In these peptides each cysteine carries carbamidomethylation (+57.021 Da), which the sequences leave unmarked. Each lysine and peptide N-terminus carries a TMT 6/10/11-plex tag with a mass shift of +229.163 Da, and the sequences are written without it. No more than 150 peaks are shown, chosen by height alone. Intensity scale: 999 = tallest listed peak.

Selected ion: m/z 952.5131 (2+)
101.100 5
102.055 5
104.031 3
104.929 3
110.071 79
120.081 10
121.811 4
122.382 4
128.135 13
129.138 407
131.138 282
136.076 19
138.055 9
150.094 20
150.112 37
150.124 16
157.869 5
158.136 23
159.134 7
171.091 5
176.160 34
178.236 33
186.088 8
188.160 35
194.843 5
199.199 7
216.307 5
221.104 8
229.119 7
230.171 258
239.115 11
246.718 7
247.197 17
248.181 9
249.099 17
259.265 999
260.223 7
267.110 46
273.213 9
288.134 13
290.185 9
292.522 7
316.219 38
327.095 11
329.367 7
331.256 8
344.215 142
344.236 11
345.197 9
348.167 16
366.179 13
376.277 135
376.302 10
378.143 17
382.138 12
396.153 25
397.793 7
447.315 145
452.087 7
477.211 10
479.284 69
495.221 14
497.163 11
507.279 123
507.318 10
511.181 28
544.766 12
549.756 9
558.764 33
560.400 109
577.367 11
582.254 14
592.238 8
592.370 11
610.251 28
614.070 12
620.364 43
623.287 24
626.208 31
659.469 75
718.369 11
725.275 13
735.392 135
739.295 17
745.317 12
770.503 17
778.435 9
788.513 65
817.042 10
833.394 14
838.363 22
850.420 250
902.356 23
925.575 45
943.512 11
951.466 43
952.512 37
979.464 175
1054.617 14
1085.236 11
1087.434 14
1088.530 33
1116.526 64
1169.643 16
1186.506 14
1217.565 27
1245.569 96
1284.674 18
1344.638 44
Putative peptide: NYLDDEHEVIAK - very strong
Modified residues: only the fixed ones; Molecular formula: C79[13C]8H136N18[15N]2O27; Theoretical neutral mass: 1903.0093 Da; Mass error: +1.2 ppm; Bonds covered: 11 of 11; Protein match: Spore coat protein E (cotE, P14016); Location: 95-106; Neutral mass: 1903.012 Da
Fragment annotation: 102.06: immonium E | 110.07: immonium H | 128.14: tag reporter | 129.14: tag reporter | 131.14: tag reporter | 136.08: immonium Y | 229.12: int. LD | 230.17: tag ion | 239.12: int. EH-CO | 249.10: int. EH-H2O | 267.11: int. EH | 316.22: a1 | 344.22: b1 | 348.17: int. HEV-H2O | 366.18: int. HEV | 376.28: y1 | 378.14: int. EHE-H2O | 382.14: int. DEH | 396.15: int. EHE | 447.32: y2 | 479.28: a2 | 495.22: int. EHEV | 497.16: int. DDEH | 507.28: b2 | 511.18: int. DEHE | 549.76: b7-H2O^2+ | 558.76: b7^2+ | 560.40: y3 | 592.37: a3 | 620.36: b3 | 623.29: b8^2+ | 659.47: y4 | 718.37: b4-NH3 | 735.39: b4 | 770.50: y5-H2O | 788.51: y5 | 833.39: b5-NH3 | 850.42: b5 | 925.58: y6 | 943.51: prec-H2O^2+ | 951.47: a6 | 952.51: prec^2+ | 979.46: b6 | 1054.62: y7 | 1088.53: a7 | 1116.53: b7 | 1169.64: y8 | 1217.57: a8 | 1245.57: b8 | 1284.67: y9 | 1344.64: b9

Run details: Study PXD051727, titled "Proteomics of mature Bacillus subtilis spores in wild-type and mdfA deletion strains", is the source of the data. The analysed material came from Bacillus subtilis PY79. The sample: strain: PY79; material: mature spores; extract: high pH reversed-phase peptide fraction; fraction: 1. Enzyme: trypsin. Spectra from Orbitrap Fusion.